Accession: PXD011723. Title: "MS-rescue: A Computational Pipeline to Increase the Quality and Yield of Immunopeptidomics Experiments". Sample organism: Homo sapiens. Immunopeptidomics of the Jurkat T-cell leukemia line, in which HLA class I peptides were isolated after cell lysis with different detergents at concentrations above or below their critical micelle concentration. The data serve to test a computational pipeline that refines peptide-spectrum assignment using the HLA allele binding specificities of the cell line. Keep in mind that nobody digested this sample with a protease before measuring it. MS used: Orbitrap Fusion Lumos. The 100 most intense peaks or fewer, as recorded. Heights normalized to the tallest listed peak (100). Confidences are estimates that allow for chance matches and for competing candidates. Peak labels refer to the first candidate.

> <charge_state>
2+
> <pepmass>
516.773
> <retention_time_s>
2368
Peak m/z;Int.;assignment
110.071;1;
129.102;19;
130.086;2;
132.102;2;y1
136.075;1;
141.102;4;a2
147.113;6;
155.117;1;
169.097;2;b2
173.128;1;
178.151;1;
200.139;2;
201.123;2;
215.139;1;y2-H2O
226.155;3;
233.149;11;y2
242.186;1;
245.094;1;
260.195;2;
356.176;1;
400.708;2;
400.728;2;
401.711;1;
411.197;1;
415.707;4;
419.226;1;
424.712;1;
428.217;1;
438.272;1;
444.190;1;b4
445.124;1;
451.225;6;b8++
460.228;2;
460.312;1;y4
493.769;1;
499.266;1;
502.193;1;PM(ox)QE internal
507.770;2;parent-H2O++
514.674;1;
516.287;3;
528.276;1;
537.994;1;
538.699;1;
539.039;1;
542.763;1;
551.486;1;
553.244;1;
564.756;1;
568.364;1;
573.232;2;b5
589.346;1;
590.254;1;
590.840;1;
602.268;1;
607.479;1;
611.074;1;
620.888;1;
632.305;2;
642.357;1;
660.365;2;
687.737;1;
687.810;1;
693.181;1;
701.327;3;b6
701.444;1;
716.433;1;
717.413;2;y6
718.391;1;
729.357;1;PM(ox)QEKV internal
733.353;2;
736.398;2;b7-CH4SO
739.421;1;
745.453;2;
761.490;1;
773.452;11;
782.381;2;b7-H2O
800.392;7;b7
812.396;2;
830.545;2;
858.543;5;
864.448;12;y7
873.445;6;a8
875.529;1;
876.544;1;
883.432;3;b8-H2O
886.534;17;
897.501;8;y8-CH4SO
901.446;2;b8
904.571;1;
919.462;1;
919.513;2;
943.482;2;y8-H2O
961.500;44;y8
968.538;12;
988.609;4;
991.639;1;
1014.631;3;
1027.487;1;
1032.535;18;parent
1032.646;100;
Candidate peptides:
1) APM(ox)QEKVTL (almost certain, 99%)
Mods: oxidation on M3
Molecular formula: C44H77N11O15S
Calculated mass: 1031.5321 Da
Share of listed intensity explained: 36%
Protein match: Protein cramped-like (CRAMP1, Q96RY5)
Precursor neutral mass: 1031.531 Da
Stretches of unproven order: none